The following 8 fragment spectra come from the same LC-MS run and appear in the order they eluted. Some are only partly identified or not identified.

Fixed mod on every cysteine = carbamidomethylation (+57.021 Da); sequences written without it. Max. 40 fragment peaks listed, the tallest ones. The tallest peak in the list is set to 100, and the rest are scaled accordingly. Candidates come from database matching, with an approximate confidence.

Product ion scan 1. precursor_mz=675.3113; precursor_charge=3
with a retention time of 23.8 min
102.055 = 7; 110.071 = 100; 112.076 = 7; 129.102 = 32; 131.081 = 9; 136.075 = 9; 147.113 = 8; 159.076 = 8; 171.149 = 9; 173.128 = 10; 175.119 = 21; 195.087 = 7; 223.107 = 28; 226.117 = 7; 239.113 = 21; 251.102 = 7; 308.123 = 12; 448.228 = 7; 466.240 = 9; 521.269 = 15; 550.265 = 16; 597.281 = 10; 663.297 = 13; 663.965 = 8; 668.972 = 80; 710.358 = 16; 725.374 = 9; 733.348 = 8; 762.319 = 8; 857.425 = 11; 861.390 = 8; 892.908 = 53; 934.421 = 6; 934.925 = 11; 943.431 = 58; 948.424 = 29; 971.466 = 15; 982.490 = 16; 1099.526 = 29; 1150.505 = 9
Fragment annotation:
- 175.12: y1 +R
- 597.28: y4 +QYM
- 725.37: y5 +K
- 982.49: y7 +AW
- 892.91: y16^2
- 943.43: y17^2 +T
- 239.11: b2 +HT
- 934.42: y17-H2O^2
- 934.93: y17-NH3^2
- 668.97: parent-H2O^3
- 131.08: int(TG-CO)
- 159.08: int(TG)
- 102.06: imm E
- 110.07: imm H
- 136.08: imm Y
Putative peptide: HTGGGRESGSDAWKQYMR picked at isotope +1
Posterior probability: 90%
Modified residues: none
Elemental formula: C84H127N29O28S
Calculated mass: 2021.9126 Da
Intensity explained: 56%
Measured neutral mass: 2022.912 Da (M+1 peak)
Residues whose order the peaks leave open: G3-D11, A12-W13, Q15-M17

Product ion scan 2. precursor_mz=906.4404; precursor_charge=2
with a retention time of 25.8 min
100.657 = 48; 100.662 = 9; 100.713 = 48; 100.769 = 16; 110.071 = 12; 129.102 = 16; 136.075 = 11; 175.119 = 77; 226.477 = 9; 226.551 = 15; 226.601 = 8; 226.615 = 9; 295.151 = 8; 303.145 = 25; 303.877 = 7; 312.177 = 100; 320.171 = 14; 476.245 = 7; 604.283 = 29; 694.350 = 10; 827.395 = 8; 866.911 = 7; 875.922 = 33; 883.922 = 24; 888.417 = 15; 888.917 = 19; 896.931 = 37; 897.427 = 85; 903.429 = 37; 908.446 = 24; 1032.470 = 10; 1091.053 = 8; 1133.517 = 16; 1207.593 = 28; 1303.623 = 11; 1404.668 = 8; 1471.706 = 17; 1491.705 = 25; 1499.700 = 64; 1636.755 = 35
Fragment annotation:
- 175.12: y1 +R
- 312.18: y2 +H
- 604.28: y4 +YE
- 903.43: y7 +GLE
- 1032.47: y8 +E
- 1133.52: y9 +T
- 1303.62: y11 +GL
- 1404.67: y12 +T
- 1491.71: y13 +S
- 320.17: b2 +YR
- 908.45: b8
- 1207.59: b11 +GLE
- 1499.70: b13 +YE
- 1636.76: b14 +H
- 295.15: y2-NH3
- 303.15: b2-NH3
- 1471.71: a13
- 896.93: parent-H2O^2
- 897.43: parent-NH3^2
- 110.07: imm H
- 136.08: imm Y
Putative peptide: YRSTGLTEGLEYEHR picked at isotope +1
Posterior probability: 99%
Modified residues: none
Elemental formula: C78H119N23O27
Calculated mass: 1809.8646 Da
Intensity explained: 68%
Measured neutral mass: 1810.866 Da (M+1 peak)
Residues whose order the peaks leave open: Y1-R2, G5-L6, G9-E11, Y12-E13

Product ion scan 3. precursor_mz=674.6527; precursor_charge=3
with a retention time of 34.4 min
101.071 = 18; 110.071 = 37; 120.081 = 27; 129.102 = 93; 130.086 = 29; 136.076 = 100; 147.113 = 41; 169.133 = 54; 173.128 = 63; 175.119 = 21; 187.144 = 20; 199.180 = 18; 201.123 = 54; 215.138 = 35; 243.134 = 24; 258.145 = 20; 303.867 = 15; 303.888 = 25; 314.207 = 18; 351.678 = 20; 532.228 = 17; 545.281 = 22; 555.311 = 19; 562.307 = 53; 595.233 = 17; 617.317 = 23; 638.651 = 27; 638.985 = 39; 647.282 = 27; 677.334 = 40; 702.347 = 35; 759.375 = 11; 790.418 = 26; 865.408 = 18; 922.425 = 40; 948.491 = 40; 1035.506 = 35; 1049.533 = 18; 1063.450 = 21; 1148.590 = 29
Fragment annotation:
- 147.11: y1 +K
- 647.28: y5
- 1063.45: y9
- 532.23: y9^2
- 243.13: b2 +IQ[Deamidated]
- 759.38: b6
- 129.10: y1-H2O
- 130.09: y1-NH3
- 258.15: y2-NH3
- 215.14: a2
- 101.07: imm Q
- 110.07: imm H
- 120.08: imm F
Putative peptide: IQ[Deamidated]LEHHISPGDFPDCQK
Posterior probability: 80%
Alternatives: none of these (20%)
Measured neutral mass: 2020.936 Da

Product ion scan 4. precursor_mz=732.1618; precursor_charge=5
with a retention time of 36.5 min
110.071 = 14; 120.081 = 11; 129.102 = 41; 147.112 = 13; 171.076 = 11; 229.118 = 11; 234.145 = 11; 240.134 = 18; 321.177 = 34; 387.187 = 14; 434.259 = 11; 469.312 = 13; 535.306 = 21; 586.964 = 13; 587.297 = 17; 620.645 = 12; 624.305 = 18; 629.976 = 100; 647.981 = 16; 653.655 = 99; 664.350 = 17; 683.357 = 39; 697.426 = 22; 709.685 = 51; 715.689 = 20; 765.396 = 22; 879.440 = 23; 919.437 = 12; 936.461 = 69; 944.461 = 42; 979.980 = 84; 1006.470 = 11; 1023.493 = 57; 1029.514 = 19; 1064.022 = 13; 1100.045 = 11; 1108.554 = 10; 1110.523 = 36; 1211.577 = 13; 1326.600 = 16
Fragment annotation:
- 147.11: y1 +K
- 234.15: y2 +S
- 321.18: y3 +S
- 434.26: y4 +L
- 535.31: y5 +T
- 664.35: y6 +E
- 765.40: y7 +T
- 879.44: y8 +N
- 936.46: y9 +G
- 1023.49: y10 +S
- 1110.52: y11 +S
- 1211.58: y12 +T
- 1326.60: y13 +D
- 469.31: b4
- 586.96: b16^3
- 944.46: b17^2 +E
- 629.98: b17^3
- 979.98: b18^2 +A
- 653.66: b18^3
- 1029.51: b19^2 +V
- 715.69: b20^3 +S
- 1108.55: b21^2 +A
- 129.10: y1-H2O
- 919.44: y9-NH3
- 1006.47: y10-NH3
- 240.13: b2-NH3
- 1064.02: b20-H2O^2
- 229.12: int(LD)
- 387.19: int(EAVS)
- 110.07: imm H
- 587.30: b16^3 13C
Putative peptide: KQVLPHSAEESHLSSQEAVSALDTSSGNTETLSSK picked at isotope +2
Posterior probability: 99%
Modified residues: none
Elemental formula: C151H248N44O61
Calculated mass: 3653.7657 Da
Intensity explained: 82%
Measured neutral mass: 3655.773 Da (M+2 peak)
Residues whose order the peaks leave open: K1-L4, P5-Q16

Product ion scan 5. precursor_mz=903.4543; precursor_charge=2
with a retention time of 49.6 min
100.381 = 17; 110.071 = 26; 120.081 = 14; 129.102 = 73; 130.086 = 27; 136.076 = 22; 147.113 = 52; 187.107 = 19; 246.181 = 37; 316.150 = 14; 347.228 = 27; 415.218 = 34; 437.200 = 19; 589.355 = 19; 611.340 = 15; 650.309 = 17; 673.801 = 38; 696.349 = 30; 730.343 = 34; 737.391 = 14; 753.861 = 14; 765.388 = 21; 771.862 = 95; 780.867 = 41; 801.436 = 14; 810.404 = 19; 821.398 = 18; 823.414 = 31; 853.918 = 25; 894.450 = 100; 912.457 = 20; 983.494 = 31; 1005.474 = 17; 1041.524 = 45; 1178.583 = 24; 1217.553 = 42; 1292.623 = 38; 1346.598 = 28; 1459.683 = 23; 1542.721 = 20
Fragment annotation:
- 147.11: y1 +K
- 246.18: y2 +V
- 347.23: y3 +T
- 589.36: y5 +EL
- 823.41: y7 +PD[Cation:Na]
- 894.45: y8 +A
- 1041.52: y9 +F
- 1178.58: y10 +H
- 1292.62: y11 +N
- 696.35: y12^2 +V
- 753.86: y13^2 +D
- 810.40: y14^2 +L
- 853.92: y15^2 +S
- 187.11: b2 +VS
- 415.22: b4 +LD
- 765.39: b7 +VNH
- 912.46: b8 +F
- 983.49: b9 +A
- 1217.55: b11 +PD[Cation:Na]
- 1346.60: b12 +E
- 673.80: b12^2
- 1459.68: b13 +L
- 730.34: b13^2
- 780.87: b14^2 +T
- 129.10: y1-H2O
- 130.09: y1-NH3
- 1542.72: b14-H2O
- 771.86: b14-H2O^2
- 821.40: b15-H2O^2
- 737.39: a7
- 316.15: int(SLD)
- 110.07: imm H
- 120.08: imm F
Putative peptide: VSLDVNHFAPDELTVK + a sodium ion in place of a proton (+21.982 Da) (site open)
Posterior probability: 90%
Measured neutral mass: 1804.894 Da

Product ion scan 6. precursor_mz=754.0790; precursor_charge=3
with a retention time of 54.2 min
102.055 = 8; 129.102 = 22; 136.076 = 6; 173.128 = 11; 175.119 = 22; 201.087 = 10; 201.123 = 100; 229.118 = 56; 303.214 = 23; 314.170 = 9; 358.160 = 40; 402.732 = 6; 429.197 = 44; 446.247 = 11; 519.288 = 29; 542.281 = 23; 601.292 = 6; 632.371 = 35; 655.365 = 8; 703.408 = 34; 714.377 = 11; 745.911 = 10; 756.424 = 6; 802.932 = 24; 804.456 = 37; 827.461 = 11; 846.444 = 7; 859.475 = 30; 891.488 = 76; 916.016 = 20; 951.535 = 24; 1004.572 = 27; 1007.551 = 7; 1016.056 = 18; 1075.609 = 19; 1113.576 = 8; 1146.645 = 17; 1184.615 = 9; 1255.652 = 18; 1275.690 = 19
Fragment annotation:
- 175.12: y1 +R
- 303.21: y2 +K
- 519.29: y4 +SE
- 632.37: y5 +L
- 703.41: y6 +A
- 804.46: y7 +T
- 402.73: y7^2
- 891.49: y8 +S
- 446.25: y8^2
- 1004.57: y9 +L
- 1075.61: y10 +A
- 1146.65: y11 +A
- 1275.69: y12 +E
- 745.91: y14^2 +SK
- 802.93: y15^2 +N
- 859.48: y16^2 +L
- 916.02: y17^2 +L
- 951.54: y18^2 +A
- 1016.06: y19^2 +E
- 229.12: b2 +DL
- 358.16: b3 +E
- 429.20: b4 +A
- 542.28: b5 +L
- 655.37: b6 +L
- 1113.58: b10
- 1184.62: b11 +A
- 1255.65: b12 +A
- 1007.55: y19-NH3^2
- 201.12: a2
- 201.09: int(EA)
- 314.17: int(LEA)
- 102.06: imm E
Putative peptide: DLEALLNSKEAALSTALSEKR picked at isotope +1
Posterior probability: 99%
Modified residues: none
Elemental formula: C96H167N27O35
Calculated mass: 2258.2118 Da
Intensity explained: 91%
Measured neutral mass: 2259.215 Da (M+1 peak)
Residues whose order the peaks leave open: D1-L2, S8-K9, S18-E19

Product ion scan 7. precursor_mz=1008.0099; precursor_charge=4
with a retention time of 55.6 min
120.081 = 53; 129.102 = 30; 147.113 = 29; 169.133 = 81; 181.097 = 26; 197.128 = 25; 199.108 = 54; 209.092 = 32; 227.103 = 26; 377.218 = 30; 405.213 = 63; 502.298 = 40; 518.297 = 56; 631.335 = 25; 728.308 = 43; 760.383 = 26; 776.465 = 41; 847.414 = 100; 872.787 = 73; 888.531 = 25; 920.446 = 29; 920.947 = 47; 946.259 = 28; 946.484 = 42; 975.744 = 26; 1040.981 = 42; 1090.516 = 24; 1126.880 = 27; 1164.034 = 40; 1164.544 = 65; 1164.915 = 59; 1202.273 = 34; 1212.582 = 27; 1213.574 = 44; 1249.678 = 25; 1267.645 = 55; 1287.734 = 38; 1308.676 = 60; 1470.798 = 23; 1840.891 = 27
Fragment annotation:
- 147.11: y1 +K
- 502.30: y5
- 631.34: y6 +E
- 760.38: y7 +E
- 847.41: y8 +S
- 946.48: y9 +V
- 1040.98: y18^2
- 1090.52: y19^2 +V
- 1164.03: y20^2 +M[Oxidation]
- 1213.57: y21^2 +V
- 1126.88: y29^3
- 1202.27: y31^3 +LI
- 1267.65: y33^3 +PV
- 227.10: b2 +EP
- 129.10: y1-H2O
- 209.09: b2-H2O
- 405.21: b4-H2O
- 518.30: b5-H2O
- 888.53: b8-H2O
- 1470.80: b13-H2O
- 1249.68: b22-H2O^2
- 199.11: a2
- 169.13: int(PV-CO)
- 197.13: int(PV)
- 120.08: imm F
- 1164.54: y20^2 13C
Putative peptide: EPPVLITRPLEDQLVM[Oxidation]VGQRVEFECEVSEEGAQVK picked at isotope +2
Posterior probability: 90%
Modified residues: oxidation on M16
Elemental formula: C174H284N46O59S2
Calculated mass: 4026.0078 Da
Intensity explained: 66%
Measured neutral mass: 4028.010 Da (M+2 peak)
Residues whose order the peaks leave open: E1-P2, P3-V4, T7-L14, G18-E26, G31-V34

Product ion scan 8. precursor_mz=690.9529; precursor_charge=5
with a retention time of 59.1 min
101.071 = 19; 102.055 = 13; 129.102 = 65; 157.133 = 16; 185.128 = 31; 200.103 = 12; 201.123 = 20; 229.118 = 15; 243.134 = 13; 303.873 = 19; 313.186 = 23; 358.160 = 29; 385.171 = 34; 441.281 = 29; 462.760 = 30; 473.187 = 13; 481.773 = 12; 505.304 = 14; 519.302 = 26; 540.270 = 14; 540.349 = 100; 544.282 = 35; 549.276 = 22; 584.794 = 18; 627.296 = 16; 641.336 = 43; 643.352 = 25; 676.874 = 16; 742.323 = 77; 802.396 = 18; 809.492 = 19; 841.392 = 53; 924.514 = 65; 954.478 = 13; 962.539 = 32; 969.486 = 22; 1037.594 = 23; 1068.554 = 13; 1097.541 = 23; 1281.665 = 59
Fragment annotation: none made
Putative peptide: not identified
Measured neutral mass: 3449.728 Da

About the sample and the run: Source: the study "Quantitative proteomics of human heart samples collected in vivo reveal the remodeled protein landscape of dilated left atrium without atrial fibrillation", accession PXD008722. The sample was taken from Homo sapiens. Conditions of this sample: material: right atrium biopsy; clinical group: mitral valve regurgitation; fraction: 4. The peptides result from digestion with trypsin. How were the spectra acquired? On Q Exactive, using HCD.